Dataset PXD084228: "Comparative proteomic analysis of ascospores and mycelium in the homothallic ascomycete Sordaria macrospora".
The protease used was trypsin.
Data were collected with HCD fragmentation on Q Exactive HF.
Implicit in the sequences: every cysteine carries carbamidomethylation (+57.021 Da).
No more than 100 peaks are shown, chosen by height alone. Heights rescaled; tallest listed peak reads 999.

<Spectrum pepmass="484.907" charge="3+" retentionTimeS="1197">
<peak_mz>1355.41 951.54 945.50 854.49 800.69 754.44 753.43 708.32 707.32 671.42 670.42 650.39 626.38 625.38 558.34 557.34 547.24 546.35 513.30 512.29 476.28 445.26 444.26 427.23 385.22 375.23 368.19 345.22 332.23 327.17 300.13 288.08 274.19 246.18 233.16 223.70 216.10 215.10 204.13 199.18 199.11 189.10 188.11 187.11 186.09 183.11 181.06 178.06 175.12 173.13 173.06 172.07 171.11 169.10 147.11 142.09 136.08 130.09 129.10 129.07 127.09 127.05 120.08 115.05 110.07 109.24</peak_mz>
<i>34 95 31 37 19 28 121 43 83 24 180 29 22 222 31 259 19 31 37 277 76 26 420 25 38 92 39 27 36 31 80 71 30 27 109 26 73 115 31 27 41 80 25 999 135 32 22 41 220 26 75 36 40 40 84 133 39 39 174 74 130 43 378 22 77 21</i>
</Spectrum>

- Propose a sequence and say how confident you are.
  DVGDDPTQIHTVR (99%)

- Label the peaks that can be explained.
  H immonium 110.07, PT-CO internal 171.11, GD internal 173.06, y1 175.12, a2 187.11, a2 isotope 188.11, PT internal 199.11, b2 215.10, y2 274.19, GDD internal 288.08, PTQ internal 327.17, y3 375.23, y8++ 476.28, y4 512.29, y4 isotope 513.30, y5 625.38, y5 isotope 626.38, y6 753.43, y6 isotope 754.44, y7 854.49, y8 951.54

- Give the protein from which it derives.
  TauD/TfdA-like domain-containing protein (SMACR_02737, A0A8S9A6P8), residues 178 to 190.

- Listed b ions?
  b2.